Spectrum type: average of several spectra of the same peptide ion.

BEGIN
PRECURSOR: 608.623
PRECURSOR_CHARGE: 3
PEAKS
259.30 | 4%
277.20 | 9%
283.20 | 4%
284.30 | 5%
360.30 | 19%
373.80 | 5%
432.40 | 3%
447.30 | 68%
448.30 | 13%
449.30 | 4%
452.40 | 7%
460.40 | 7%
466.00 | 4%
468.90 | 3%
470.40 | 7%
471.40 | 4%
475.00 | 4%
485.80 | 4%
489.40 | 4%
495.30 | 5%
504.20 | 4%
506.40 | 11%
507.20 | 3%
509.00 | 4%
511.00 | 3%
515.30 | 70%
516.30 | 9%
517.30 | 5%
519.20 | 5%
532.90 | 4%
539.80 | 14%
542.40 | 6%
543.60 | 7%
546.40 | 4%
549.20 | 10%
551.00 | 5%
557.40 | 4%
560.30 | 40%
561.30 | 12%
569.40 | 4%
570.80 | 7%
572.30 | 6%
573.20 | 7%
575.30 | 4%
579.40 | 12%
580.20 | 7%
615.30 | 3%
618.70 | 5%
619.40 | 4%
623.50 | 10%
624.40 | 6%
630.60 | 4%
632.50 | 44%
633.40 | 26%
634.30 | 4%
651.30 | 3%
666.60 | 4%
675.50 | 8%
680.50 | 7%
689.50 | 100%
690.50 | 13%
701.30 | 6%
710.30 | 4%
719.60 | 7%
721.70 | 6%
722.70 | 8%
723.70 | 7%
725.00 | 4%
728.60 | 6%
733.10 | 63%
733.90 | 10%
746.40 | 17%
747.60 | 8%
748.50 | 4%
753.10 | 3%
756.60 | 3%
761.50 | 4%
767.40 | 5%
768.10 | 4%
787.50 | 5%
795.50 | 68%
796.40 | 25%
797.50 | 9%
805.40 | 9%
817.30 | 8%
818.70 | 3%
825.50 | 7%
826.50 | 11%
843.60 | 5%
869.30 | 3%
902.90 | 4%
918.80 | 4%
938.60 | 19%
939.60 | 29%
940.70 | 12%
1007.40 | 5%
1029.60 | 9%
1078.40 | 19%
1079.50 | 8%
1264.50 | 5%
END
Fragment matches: {"360.30": "y3+", "447.30": "y4+", "560.30": "y5+", "746.40": "y6+", "1029.60": "y9+", "515.30": "y9++", "519.20": "b4+", "632.50": "b5+", "795.50": "b6+", "1007.40": "b8+", "1078.40": "b9+", "539.80": "b9++", "1264.50": "b10+", "733.10": "b12++", "761.50": "b13++", "825.50": "b14++", "542.40": "y5-H2O+", "506.40": "y9-H2O++", "283.20": "b2-H2O+", "817.30": "y7+ or b14-NH3++", "561.30": "y5+ M+1", "747.60": "y6+ M+1", "796.40": "b6+ M+1", "1079.50": "b9+ M+1"}
Rank 1: HYM[Oxidation]ALYPDAWLSGQR (99%)
Elemental formula: C83H118N22O23S
Calculated monoisotopic mass: 1822.8461 Da
Share of listed intensity explained: 48%
Bond coverage: 10 of 14
Protein: Uncharacterized protein YbgA (ybgA, P24252)
Protein positions: 138-152
Organism: Escherichia coli
Order not shown by the fragments: H1-A4, P7-D8

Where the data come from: The sample derives from Escherichia coli. The experiment used CID for fragmentation. Expect fragment mass errors of up to 0.5 m/z.